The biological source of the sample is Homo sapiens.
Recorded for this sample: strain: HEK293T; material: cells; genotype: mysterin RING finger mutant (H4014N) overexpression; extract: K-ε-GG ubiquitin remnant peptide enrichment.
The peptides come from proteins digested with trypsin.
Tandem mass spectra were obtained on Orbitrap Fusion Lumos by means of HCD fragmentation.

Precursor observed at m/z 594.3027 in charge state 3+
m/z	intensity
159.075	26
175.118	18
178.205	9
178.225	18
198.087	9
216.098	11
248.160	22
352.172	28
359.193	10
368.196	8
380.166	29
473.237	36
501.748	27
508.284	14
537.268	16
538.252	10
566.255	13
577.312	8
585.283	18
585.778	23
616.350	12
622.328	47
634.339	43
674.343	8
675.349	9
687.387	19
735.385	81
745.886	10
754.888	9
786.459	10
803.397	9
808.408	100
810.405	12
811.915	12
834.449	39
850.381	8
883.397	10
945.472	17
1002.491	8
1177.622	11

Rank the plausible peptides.
SANTETTK[+114.0429]VTGSLETK
Posterior probability: 0.99

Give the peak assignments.
159.075,b2
248.160,y2
359.193,y3-H2O
368.196,y7^2
577.312,y5
634.339,y6
735.385,y7
745.886,y13-H2O^2
754.888,y13^2
803.397,y14-NH3^2
811.915,y14^2
834.449,y8
1177.622,y10

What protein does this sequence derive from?
Non-selective voltage-gated ion channel VDAC1 (VDAC1, P21796), residues 46 to 61.

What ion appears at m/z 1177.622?
m/z 1177.622 is identified as y10, representing the last 10 residues (TKVTGSLETK), charge 1+.

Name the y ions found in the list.
y2, y5, y6, y7, y8, y10, y13 and y14.